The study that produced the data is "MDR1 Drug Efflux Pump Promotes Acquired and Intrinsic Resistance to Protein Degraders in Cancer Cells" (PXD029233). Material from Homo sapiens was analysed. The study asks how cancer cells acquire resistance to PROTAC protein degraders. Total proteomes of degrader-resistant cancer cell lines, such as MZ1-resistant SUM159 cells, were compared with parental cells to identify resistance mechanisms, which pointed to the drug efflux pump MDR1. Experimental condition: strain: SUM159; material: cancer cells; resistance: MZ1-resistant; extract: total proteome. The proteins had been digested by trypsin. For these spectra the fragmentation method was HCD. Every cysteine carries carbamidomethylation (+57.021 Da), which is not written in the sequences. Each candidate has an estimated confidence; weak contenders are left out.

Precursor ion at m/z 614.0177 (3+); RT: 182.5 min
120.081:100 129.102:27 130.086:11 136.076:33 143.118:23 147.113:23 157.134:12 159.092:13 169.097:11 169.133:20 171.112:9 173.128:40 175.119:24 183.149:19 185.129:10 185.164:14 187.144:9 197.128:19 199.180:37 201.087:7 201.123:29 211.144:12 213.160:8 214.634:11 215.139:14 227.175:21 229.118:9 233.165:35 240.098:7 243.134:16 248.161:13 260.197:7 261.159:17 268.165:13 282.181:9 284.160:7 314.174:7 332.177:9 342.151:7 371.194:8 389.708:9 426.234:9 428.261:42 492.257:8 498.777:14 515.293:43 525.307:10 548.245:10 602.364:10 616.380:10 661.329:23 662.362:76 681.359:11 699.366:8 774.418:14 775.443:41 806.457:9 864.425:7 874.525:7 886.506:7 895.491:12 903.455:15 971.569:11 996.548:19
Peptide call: GLPLGSAVSSPVLFSPVGR [99%]
Mods: none
Elemental formula: C84H138N22O24
Monoisotopic mass: 1839.0254 Da
Mass error: +3.2 ppm
Intensity explained: 37%
Protein's organism: Homo sapiens
Neutral mass: 1839.031 Da
Peak annotations:
mz,ion
120.081,immonium F
143.118,a2
171.112,b2
175.119,y1
214.634,y4++
268.165,b3
284.160,internal-SPV
371.194,internal-VSSP
426.234,internal-PLGSA
428.261,y4
515.293,y5
525.307,b6
662.362,y6
775.443,y7
971.569,y9